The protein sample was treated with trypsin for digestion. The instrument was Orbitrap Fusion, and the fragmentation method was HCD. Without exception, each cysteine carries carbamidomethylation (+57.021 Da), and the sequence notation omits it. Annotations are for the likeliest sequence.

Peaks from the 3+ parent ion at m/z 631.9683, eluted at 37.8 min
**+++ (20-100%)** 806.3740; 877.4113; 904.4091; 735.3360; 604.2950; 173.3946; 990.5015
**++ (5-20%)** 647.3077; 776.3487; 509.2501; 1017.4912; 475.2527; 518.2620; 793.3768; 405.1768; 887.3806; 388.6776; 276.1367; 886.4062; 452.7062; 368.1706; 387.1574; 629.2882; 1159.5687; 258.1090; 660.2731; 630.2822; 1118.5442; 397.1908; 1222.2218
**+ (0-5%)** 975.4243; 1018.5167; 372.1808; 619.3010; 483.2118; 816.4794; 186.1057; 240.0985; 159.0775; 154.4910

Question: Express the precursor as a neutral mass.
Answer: That works out to 1892.883 Da: (m/z − 1.00728) × 3.

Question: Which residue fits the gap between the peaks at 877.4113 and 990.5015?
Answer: gap=113.0902; residue=leucine or isoleucine (L/I); residue mass=113.0841

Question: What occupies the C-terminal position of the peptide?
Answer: K, that is, lysine.

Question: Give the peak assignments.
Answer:
475.2527  y5+
604.2950  y6+
735.3360  y7+
368.1706  y7++
806.3740  y8+
877.4113  y9+
990.5015  y10+
1118.5442  y11+
276.1367  b2+
405.1768  b3+
518.2620  b4+
647.3077  b5+
776.3487  b6+
904.4091  b7+
1017.4912  b8+
1159.5687  b10+
629.2882  b5-H2O+
630.2822  b5-NH3+
886.4062  b7-H2O+
887.3806  b7-NH3+
240.0985  int(QE-H2O)
258.1090  int(QE)
372.1808  int(ELE)

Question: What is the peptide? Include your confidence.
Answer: FQELEEQLAAMEAEGAK, confident

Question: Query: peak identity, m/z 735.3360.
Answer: m/z 735.3360 is due to y7+, that is, the last 7 residues (MEAEGAK), charge 1+.

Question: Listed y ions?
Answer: y5, y6, y7, y8, y9, y10 and y11.

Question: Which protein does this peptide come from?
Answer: DNA-directed RNA polymerase subunit beta' (rpoC, A0A0D8FX28), residues 181 to 197.